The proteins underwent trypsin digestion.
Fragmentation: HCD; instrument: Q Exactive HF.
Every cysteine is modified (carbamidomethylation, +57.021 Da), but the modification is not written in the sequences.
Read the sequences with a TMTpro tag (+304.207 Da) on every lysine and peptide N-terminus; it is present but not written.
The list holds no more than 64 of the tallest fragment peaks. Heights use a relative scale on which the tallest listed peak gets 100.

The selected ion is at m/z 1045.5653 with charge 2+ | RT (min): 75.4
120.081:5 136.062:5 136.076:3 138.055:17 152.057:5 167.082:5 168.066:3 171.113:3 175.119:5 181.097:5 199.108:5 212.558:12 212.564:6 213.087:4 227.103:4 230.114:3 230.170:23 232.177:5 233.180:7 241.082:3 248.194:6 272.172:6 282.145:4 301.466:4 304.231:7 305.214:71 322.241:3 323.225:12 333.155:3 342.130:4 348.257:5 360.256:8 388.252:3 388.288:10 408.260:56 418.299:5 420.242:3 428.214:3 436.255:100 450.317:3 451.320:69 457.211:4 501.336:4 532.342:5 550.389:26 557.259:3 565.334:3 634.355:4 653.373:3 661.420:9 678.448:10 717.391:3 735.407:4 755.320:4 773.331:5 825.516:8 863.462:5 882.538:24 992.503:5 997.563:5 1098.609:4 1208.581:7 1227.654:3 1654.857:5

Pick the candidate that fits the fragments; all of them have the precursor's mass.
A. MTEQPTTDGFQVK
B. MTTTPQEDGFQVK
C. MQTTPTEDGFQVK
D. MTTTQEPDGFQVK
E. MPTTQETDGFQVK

E, i.e. MPTTQETDGFQVK. b and y ions matched to peaks: 11 for A, 9 for B, 11 for C, 9 for D and 15 for E.

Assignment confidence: 90%
Peaks accounted for: {"451.320": "y1 +K", "550.389": "y2 +V", "678.448": "y3 +Q", "825.516": "y4 +F", "882.538": "y5 +G", "997.563": "y6 +D", "1098.609": "y7 +T", "1227.654": "y8 +E", "1654.857": "y12", "436.255": "b1 +M", "634.355": "b3 +PT", "735.407": "b4 +T", "863.462": "b5 +Q", "992.503": "b6 +E", "1208.581": "b8 +TD", "661.420": "y3-NH3", "717.391": "b4-H2O", "408.260": "a1", "171.113": "PT-CO internal", "181.097": "PT-H2O internal", "199.108": "PT internal", "230.114": "TQ internal", "333.155": "GFQ internal", "428.214": "PTTQ internal", "557.259": "PTTQE internal", "120.081": "imm F", "305.214": "whole tag"}